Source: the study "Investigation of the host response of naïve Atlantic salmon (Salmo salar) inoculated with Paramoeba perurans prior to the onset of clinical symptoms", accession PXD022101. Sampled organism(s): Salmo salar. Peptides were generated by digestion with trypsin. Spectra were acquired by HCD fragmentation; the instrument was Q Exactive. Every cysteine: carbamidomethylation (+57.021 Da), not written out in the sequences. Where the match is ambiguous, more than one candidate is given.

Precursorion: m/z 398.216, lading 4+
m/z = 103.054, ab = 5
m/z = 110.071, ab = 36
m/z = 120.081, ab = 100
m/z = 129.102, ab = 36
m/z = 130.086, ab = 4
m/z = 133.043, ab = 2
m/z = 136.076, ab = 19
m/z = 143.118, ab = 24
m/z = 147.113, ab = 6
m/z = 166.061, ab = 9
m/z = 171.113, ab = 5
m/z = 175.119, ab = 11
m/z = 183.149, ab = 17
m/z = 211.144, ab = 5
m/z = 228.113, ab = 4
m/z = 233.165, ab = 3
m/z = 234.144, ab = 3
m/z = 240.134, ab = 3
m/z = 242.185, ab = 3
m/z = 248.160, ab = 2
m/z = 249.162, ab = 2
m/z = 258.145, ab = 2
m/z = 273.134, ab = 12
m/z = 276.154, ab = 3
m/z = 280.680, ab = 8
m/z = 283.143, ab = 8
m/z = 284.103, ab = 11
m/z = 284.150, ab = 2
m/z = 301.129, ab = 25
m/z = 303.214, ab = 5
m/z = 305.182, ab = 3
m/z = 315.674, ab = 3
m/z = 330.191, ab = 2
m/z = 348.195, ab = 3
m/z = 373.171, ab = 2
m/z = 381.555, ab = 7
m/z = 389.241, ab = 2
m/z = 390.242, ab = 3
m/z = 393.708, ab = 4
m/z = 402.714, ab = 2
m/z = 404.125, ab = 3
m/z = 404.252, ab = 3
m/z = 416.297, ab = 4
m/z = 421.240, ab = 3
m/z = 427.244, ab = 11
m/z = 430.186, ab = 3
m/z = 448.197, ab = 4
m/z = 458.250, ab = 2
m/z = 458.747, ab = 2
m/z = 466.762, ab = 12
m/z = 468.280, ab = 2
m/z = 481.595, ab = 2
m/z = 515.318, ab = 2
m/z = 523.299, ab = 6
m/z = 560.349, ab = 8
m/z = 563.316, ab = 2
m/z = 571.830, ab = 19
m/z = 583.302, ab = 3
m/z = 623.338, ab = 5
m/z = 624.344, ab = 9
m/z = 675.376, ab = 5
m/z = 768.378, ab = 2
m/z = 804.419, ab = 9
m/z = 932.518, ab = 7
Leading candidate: FYHPLKEDGSLKR - confident, 99%
Modifications: none
Backbone bonds with an ion: 11 of 12
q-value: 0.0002
Protein: LOW QUALITY PROTEIN: complement C3 (LOC106586139, A0A1S3PMF1)
Observed mass: 1588.835 Da
Marked peaks: 110.071 imm H; 120.081 imm F; 136.076 imm Y; 175.119 y1; 183.149 internal PL-CO; 211.144 internal PL; 240.134 internal KE-H2O; 242.185 internal LK; 258.145 internal KE; 273.134 internal YH-CO; 280.680 y5^2; 283.143 a2; 301.129 internal YH; 303.214 y2; 373.171 internal KED; 381.555 y10^3; 393.708 parent-H2O^4; 402.714 y7^2; 416.297 y3; 427.244 y11^3; 430.186 b3-H2O; 448.197 b3; 458.250 y8-NH3^2; 466.762 y8^2; 468.280 internal PLKE; 481.595 y12^3; 523.299 y9^2; 560.349 y5; 563.316 y10-NH3^2; 571.830 y10^2; 675.376 y6; 804.419 y7; 932.518 y8